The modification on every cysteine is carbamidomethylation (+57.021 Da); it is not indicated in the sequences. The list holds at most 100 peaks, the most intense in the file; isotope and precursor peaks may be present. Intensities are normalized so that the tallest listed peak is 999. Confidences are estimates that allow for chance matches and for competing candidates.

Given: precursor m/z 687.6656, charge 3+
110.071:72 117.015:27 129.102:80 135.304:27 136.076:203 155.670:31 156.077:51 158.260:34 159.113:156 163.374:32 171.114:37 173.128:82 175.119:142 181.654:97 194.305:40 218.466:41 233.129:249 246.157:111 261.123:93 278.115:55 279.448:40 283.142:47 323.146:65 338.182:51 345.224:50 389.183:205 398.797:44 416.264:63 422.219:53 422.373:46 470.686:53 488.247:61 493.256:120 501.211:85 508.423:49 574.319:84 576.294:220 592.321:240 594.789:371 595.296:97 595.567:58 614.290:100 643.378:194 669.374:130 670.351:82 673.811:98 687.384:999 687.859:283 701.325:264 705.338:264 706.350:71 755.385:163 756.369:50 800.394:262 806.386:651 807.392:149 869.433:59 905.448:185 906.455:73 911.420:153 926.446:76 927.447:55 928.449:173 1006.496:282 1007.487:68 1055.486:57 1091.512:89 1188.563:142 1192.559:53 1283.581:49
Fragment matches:
110.071: H immonium
136.076: Y immonium
171.114: internal VA
175.119: y1+
246.157: y2+
278.115: internal YN
323.146: b4+
345.224: y3+
416.264: y4+
422.219: b5+
493.256: b6+
574.319: b7-H2O+
576.294: y5+
592.321: b7+
705.338: y6+
755.385: b8+
806.386: y7+
807.392: y7+ isotope
869.433: b9+
905.448: y8+
906.455: y8+ isotope
926.446: b10+
927.447: b10+ isotope
1006.496: y9+
1055.486: b11+
1192.559: y11+
Top hit: GAHGVAVYNGETVTECAVAR (near certain)
Precursor error: +0.2 ppm
Share of listed intensity explained: 40%
Protein's organism: Mycobacterium tuberculosis

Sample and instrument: The sample was taken from Mycobacterium tuberculosis H37Rv. The proteins had been digested by trypsin. Measurements were performed with Orbitrap Eclipse as the instrument.